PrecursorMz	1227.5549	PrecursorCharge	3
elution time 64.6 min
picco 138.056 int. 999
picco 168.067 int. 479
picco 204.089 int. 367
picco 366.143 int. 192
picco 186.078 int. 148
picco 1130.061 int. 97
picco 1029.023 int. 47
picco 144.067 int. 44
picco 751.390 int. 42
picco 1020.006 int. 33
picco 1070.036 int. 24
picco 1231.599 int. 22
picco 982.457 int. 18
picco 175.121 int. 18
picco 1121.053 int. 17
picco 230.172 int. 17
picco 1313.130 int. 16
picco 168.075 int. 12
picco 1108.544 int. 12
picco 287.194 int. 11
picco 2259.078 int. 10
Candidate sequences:
1. [TMT6plex]-GTFTDC[Carbamidomethyl]ALANMTQQIR with an N-glycan of about 1623 Da, composition not settled, taking the precursor as the M+2 isotope peak | strong, 90%
Measured neutral mass: 3679.643 Da
Ion assignments:
picco 138.056 int. 999 HexNAc fragment
picco 168.067 int. 479 HexNAc-2H2O
picco 204.089 int. 367 HexNAc
picco 366.143 int. 192 HexHexNAc
picco 186.078 int. 148 HexNAc-H2O
picco 1130.061 int. 97 Y1++
picco 1029.023 int. 47 unknown
picco 144.067 int. 44 HexNAc fragment
picco 751.390 int. 42 b5
picco 1020.006 int. 33 unknown
picco 1070.036 int. 24 unknown
picco 1231.599 int. 22 Y2++
picco 982.457 int. 18 b7
picco 175.121 int. 18 y1
picco 1121.053 int. 17 unknown
picco 230.172 int. 17 cleaved tag
picco 1313.130 int. 16 unknown
picco 168.075 int. 12 unknown
picco 1108.544 int. 12 unknown
picco 287.194 int. 11 b1
picco 2259.078 int. 10 Y1

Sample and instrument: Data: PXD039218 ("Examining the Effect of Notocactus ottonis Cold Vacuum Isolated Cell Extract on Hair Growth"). The sample: organism: Mus musculus; material: skin; treatment: vehicle (propylene glycol, ethanol, water); time: 1 week; fraction: 4. Digest: trypsin. Instrument and fragmentation method: Q Exactive, HCD.